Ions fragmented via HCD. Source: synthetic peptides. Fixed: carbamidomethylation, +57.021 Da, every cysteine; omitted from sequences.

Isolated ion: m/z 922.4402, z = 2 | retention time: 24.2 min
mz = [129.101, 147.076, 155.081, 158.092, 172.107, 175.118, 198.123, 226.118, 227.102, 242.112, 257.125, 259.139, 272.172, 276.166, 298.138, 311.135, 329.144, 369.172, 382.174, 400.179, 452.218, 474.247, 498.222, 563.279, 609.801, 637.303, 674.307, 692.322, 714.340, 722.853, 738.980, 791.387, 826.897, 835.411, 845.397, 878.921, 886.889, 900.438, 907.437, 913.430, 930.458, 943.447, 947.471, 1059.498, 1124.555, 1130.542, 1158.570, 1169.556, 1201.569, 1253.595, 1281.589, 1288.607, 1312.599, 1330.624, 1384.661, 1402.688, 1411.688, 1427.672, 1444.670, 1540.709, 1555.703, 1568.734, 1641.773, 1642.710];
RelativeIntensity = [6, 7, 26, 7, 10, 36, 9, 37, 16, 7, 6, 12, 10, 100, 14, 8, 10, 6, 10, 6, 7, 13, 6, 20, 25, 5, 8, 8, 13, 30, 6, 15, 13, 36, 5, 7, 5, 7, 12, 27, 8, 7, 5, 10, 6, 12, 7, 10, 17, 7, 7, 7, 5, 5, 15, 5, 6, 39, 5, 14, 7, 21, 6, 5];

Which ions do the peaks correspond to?
175.118 y1, 276.166 y2, 563.279 y5, 692.322 y6, 791.387 y7, 609.801 y11++, 722.853 y13++, 835.411 y16++, 878.921 y17++, 329.144 b4, 400.179 b5, 1281.589 b13, 1568.734 b16, 158.092 y1-NH3, 259.139 y2-NH3, 674.307 y6-H2O, 930.458 y8-NH3, 1059.498 y9-NH3, 1130.542 y10-NH3, 1201.569 y11-NH3, 1330.624 y12-NH3, 1427.672 y13-NH3, 714.340 y13-NH3++, 826.897 y16-NH3++, 311.135 b4-H2O, 382.174 b5-H2O, 147.076 a2, 1540.709 a16, 913.430 precursor-H2O++, 155.081 internal-PG, 226.118 internal-PGA, 227.102 internal-PE, 242.112 internal-SPG, 298.138 internal-APE

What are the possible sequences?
{"SSPGAPEAAERVESAETR": "99%"}

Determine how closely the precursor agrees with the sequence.
The calculated value is m/z 922.4427, and the resulting error is -2.7 ppm.